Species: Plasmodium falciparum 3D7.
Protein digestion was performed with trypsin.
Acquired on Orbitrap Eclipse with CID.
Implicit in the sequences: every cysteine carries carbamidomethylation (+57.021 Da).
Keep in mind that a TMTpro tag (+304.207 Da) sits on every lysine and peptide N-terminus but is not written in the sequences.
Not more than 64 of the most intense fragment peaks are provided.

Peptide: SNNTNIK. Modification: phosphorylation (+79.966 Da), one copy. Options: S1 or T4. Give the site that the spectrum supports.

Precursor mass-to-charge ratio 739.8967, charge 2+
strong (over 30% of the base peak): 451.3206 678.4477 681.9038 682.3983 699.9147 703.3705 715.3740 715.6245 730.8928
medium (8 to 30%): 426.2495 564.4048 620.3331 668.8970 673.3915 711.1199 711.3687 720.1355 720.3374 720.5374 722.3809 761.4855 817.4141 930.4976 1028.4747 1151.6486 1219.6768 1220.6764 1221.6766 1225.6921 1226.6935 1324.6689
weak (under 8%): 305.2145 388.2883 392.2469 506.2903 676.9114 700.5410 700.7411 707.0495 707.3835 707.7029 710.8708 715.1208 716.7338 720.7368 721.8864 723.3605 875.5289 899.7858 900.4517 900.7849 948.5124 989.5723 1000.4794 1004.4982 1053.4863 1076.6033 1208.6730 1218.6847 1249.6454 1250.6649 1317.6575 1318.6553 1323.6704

It sits on T4: SNNT[Phospho]NIK. ion(s): b_1 at 392.2469, b_2 at 506.2903 and b_3 at 620.3331 | fits: T4 | does not fit: S1.

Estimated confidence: secure
Peak assignments:
  451.32 y_1
  564.40 y_2
  678.45 y_3
  392.25 b_1
  506.29 b_2
  620.33 b_3
  1028.47 b_6
  761.49 y_4-H3PO4
  875.53 y_5-H3PO4
  989.57 y_6-H3PO4
  703.37 b_4-H3PO4
  817.41 b_5-H3PO4
  930.50 b_6-H3PO4
  1000.48 a_6
  730.89 precursor-H2O 2+
  305.21 cleaved tag